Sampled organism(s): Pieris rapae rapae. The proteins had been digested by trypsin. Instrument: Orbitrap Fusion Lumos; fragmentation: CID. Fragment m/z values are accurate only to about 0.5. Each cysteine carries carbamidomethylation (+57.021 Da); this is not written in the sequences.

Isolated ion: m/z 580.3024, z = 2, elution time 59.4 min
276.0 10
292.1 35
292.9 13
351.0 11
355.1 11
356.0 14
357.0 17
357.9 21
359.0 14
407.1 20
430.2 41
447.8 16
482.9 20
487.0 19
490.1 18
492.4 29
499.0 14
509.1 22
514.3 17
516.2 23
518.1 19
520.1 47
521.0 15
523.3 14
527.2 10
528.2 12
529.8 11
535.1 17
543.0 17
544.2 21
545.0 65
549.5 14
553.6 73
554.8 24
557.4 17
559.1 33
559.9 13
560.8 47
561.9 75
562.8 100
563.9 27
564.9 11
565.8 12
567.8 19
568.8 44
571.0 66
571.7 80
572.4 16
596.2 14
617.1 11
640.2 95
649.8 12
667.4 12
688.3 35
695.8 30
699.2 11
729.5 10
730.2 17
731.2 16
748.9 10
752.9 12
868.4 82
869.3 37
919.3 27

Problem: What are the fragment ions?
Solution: 430.2 -> y4; 640.2 -> y6; 868.4 -> y8; 292.1 -> b2; 407.1 -> b3; 520.1 -> b4; 617.1 -> b5; 730.2 -> b6; 571.0 -> precursor-H2O 2+; 521.0 -> b4 isotope; 869.3 -> y8 isotope

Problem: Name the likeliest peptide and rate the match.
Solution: YQDLPLPADK [99%]

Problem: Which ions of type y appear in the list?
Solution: y4, y6 and y8.